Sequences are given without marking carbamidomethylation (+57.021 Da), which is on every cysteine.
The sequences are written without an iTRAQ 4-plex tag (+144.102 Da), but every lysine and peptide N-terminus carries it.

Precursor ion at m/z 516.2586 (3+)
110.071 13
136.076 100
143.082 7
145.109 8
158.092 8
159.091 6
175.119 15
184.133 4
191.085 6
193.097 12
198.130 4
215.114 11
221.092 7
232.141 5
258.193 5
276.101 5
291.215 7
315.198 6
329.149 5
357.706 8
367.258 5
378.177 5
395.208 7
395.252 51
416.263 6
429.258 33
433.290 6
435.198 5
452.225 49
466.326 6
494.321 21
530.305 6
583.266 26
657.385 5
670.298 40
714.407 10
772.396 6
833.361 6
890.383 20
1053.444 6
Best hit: IHVYGYSMGYGR (confidence 99%)
Modified residues: only the fixed ones
Elemental formula: C68[13C]3H103N18[15N]O18S
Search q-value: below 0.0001
Peak labels:
imm. H 110.071
imm. Y 136.076
cleaved tag 145.109
y1-NH3+ 158.092
y1+ 175.119
int YG-CO 193.097
b2++ 198.130
y2-NH3+ 215.114
int YG 221.092
y2+ 232.141
b1+ 258.193
int SMG 276.101
b5++ 357.706
a2+ 367.258
y3-NH3+ 378.177
y3+ 395.208
b2+ 395.252
y4-NH3+ 435.198
y4+ 452.225
a3+ 466.326
b3+ 494.321
y5+ 583.266
b4+ 657.385
y6+ 670.298
b5+ 714.407
y7+ 833.361
y8+ 890.383
y9+ 1053.444

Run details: Source species: Mus musculus. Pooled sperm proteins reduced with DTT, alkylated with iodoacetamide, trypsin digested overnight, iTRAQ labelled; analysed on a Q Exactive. The sample: material: sperm; itraq mix: Cmtm4 knockout and wild type. The peptides come from proteins digested with trypsin. Measured on Q Exactive.